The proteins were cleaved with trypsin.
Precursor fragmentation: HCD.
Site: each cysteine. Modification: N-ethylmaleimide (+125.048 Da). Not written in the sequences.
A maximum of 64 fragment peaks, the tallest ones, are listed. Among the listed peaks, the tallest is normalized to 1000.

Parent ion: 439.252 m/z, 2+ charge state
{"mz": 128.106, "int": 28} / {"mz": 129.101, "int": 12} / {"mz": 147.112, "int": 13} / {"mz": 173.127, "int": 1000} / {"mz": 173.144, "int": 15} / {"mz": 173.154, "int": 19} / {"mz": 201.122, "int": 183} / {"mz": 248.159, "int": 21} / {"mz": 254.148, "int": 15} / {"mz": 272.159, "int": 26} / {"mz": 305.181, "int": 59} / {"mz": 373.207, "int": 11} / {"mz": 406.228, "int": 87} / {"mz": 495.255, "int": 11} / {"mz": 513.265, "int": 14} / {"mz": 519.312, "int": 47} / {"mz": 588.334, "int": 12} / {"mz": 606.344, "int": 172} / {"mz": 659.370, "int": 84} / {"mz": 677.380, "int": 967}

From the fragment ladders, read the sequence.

The precursor, m/z 439.252 with charge state 2+, has neutral mass 876.489 Da.

In the y series, reading runs from the C-terminus and begins at water plus a proton (19.018):
y1 147.112: +128.094 = K
y2 248.159: +101.047 = T
y3 305.181: +57.022 = G
y4 406.228: +101.047 = T
y5 519.312: +113.084 = L/I
y6 606.344: +87.032 = S
y7 677.380: +71.036 = A
MH+ minus the last y ion: 200.12 = a gap that may be L/I + S, or T + V (this step gives no order)

The b ladder begins at 1.007 (a proton) and is read from the N-terminus:
b2 201.122: +200.115 = a gap that may be L/I + S, or T + V (this step gives no order)
b3 272.159: +71.037 = A

Partial sequence: [200.115 Da]ASLTGTK. L is written for L/I.

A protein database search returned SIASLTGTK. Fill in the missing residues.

200.115 Da is SI, whose residues add up to 200.116.
Calculated mass 876.492 Da; observed 876.489 Da.

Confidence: very strong
Peak assignments: 147.112 y1, 248.159 y2, 305.181 y3, 406.228 y4, 519.312 y5, 606.344 y6, 677.380 y7, 201.122 b2, 272.159 b3, 129.101 y1-H2O, 588.334 y6-H2O, 659.370 y7-H2O, 254.148 b3-H2O, 173.127 a2, 373.207 internal-ASLT